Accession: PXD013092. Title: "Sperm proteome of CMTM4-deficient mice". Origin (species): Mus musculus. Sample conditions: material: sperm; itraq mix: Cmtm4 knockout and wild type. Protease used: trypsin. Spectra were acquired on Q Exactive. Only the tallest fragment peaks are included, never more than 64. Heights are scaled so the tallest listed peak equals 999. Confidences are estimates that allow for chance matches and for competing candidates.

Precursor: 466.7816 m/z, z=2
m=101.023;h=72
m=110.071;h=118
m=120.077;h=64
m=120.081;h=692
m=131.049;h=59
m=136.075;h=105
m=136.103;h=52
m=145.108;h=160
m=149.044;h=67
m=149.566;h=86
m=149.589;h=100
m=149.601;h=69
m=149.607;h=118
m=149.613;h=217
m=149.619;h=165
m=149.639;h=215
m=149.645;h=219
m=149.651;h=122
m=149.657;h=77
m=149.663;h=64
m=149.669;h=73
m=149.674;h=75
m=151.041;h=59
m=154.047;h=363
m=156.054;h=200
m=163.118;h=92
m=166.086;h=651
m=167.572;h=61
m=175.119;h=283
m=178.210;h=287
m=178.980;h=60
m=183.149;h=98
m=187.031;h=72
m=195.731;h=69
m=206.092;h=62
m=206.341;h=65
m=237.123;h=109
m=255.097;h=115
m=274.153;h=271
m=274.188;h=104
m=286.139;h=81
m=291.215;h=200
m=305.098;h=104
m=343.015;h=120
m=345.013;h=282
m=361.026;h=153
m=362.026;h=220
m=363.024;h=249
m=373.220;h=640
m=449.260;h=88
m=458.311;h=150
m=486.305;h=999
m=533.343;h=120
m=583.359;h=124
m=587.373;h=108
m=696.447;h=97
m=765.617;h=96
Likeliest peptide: [iTRAQ4plex]-EVLPLAF
Probability correct: 98%
Mods: an iTRAQ 4-plex tag on the N-terminus
Mass error: -1.5 ppm
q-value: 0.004
From protein: Proteasome adapter and scaffold protein ECM29 (Ecpas, Q6PDI5)
Protein positions: 1475-1481
Species: Mus musculus
Termini: one end was not made by the enzyme
Residues whose order the peaks leave open: none
Fragment ions: 486.305 = b3 | 120.081 = F immonium | 166.086 = y1 | 373.220 = b2 | 274.153 = b1 | 145.108 = whole tag | 458.311 = a3 | 583.359 = b4 | 237.123 = y2 | 696.447 = b5